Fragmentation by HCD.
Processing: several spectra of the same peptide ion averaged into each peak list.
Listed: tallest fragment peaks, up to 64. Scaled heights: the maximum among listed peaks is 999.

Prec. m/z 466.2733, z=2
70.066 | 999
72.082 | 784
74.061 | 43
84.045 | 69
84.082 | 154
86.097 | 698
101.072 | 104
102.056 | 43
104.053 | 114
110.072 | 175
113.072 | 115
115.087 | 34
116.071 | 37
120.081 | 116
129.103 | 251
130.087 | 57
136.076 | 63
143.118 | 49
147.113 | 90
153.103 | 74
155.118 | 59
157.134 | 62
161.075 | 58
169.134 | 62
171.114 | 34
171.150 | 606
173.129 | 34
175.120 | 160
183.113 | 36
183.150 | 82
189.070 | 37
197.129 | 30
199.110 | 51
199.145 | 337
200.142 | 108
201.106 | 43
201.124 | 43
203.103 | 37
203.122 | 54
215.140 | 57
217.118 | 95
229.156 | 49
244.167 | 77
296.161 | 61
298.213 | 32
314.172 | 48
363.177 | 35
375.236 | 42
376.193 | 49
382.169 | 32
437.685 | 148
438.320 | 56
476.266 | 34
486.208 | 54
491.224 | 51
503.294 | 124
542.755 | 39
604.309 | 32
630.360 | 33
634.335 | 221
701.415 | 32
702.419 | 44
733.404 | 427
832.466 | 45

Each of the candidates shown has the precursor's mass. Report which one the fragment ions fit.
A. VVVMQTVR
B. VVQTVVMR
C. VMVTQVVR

Choose A, VVVMQTVR.

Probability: 0.99
Marked peaks:
imm. V 72.082
a(2) 171.150
y(6) 733.404
b(2) 199.145
y(5) 634.335
y(1) 175.120
y(4) 503.294
imm. M 104.053
imm. Q 101.072
imm. Q-17 84.045
y(7) 832.466
imm. T 74.061
y(3) 375.236
b(3) 298.213